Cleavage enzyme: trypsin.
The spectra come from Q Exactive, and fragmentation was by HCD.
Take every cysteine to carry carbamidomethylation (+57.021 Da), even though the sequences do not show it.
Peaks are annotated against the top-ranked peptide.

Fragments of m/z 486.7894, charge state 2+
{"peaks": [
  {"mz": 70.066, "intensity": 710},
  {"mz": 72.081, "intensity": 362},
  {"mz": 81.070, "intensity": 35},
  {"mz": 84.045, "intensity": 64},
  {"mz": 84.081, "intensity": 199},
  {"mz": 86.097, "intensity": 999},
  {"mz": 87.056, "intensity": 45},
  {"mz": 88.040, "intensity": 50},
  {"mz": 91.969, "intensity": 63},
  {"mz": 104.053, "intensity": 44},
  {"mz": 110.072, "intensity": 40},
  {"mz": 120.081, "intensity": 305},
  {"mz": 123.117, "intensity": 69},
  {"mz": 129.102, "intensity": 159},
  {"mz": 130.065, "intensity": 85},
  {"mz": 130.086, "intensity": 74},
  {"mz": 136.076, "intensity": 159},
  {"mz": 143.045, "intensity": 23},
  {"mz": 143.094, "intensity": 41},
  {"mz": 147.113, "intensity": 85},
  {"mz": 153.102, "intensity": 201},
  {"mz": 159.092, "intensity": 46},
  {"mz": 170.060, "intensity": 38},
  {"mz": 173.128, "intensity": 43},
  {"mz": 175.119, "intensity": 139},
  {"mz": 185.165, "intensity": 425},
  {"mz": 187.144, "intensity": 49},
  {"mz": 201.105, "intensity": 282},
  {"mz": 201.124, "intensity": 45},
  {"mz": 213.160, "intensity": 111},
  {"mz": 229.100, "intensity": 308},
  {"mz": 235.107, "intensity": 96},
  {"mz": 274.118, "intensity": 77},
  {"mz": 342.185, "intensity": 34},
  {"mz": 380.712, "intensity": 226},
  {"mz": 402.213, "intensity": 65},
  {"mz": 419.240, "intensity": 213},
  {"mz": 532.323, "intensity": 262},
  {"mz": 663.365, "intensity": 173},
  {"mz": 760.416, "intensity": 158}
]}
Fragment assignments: 175.12 [y1 +R] | 419.24 [y3 +PF] | 532.32 [y4 +L] | 663.37 [y5 +M] | 760.42 [y6 +P] | 380.71 [y6 2+] | 213.16 [b2 +VI] | 402.21 [y3-NH3] | 185.17 [a2] | 201.11 [internal PM-CO] | 229.10 [internal PM] | 342.19 [internal IPM] | 70.07 [imm. P] | 72.08 [imm. V] | 86.10 [imm. L/I] | 104.05 [imm. M] | 120.08 [imm. F]
Candidate: VIPMLPFR
Reliability: 99%
Could also be: -
Formula: C47H77N11O9S | Calculated mass: 971.5626 Da | Precursor mass error: +1.6 ppm | Matched intensity: 73% | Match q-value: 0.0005